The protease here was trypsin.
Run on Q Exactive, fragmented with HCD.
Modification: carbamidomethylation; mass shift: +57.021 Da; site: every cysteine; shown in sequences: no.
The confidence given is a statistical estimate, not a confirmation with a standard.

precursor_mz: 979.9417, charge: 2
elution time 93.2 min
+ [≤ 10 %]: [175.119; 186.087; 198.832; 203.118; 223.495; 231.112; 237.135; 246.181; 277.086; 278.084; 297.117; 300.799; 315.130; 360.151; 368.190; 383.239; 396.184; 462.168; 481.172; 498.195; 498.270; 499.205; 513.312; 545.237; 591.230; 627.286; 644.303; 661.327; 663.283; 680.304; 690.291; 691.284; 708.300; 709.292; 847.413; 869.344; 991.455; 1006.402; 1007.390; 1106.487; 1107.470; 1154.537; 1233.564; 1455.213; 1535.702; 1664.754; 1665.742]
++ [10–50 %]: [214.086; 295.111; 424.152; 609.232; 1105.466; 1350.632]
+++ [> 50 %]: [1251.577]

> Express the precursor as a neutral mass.
Multiplying (m/z − 1.00728) by 2 gives a neutral mass of 1957.869 Da.

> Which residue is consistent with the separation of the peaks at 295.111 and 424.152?
The step is 129.041; glutamate (E) has residue mass 129.043 and matches it.

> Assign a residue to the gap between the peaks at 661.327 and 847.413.
The separation is 186.086, consistent with tryptophan (W) at residue mass 186.079.

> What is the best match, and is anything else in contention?
FM(+15.99)EGQVPYGSWYDHVK (very high)

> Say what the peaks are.
internal GQ at 186.087, b2-CH4SO at 231.112, internal HV at 237.135, y2 at 246.181, internal M(+15.99)E at 277.086, b2 at 295.111, internal EGQ-H2O at 297.117, internal EGQ at 315.130, b3-CH4SO at 360.151, y3 at 383.239, b3 at 424.152, b4 at 481.172, y4 at 498.270, b5-CH4SO at 545.237, b5-H2O at 591.230, b5 at 609.232, y5-NH3 at 644.303, y5 at 661.327, a6 at 680.304, b6-H2O at 690.291, b6-NH3 at 691.284, b6 at 708.300, y6 at 847.413, y8 at 991.455, y9 at 1154.537, y10-H2O at 1233.564, y10 at 1251.577, y11 at 1350.632, y13 at 1535.702, y14 at 1664.754

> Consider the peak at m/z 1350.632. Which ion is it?
The m/z 1350.632 peak is y11, meaning the last 11 residues (VPYGSWYDHVK), charge 1+.

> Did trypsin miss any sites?
None present.

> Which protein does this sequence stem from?
Sulfotransferase 1E1 (Sult1e1, P52844), residues 162 to 177 (not unique: other genes encoding it, 1).